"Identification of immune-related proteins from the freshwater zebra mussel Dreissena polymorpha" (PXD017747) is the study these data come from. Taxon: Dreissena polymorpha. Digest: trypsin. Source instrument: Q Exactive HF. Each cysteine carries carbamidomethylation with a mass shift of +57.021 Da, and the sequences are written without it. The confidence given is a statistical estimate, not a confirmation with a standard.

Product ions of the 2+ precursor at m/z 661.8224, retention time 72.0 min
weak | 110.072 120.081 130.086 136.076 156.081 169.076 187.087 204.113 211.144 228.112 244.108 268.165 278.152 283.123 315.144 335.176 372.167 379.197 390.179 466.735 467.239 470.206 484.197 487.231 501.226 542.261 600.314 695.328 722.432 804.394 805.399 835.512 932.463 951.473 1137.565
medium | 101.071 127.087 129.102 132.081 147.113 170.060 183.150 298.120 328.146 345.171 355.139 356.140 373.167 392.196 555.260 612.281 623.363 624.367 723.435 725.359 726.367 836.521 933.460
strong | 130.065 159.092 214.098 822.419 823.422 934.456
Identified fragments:
101.071 immonium Q
129.102 y1-H2O+
130.086 y1-NH3+
136.076 immonium Y
147.113 y1+
159.092 immonium W
268.165 int. PLG
278.152 y2+
335.176 y3+
345.171 a2+
373.167 b2+
392.196 y4+
484.197 b3-NH3+
501.226 b3+
555.260 y5+
612.281 y6+
725.359 y7+
805.399 y8-NH3+
822.419 y8+
Top hit: WWQPLGYGGMK (high, 99%)
Formula: C64H87N15O14S | Intensity explained: 37% | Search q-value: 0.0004 | Taxon: Dreissena polymorpha | Observed mass: 1321.630 Da | Order not shown by the fragments: none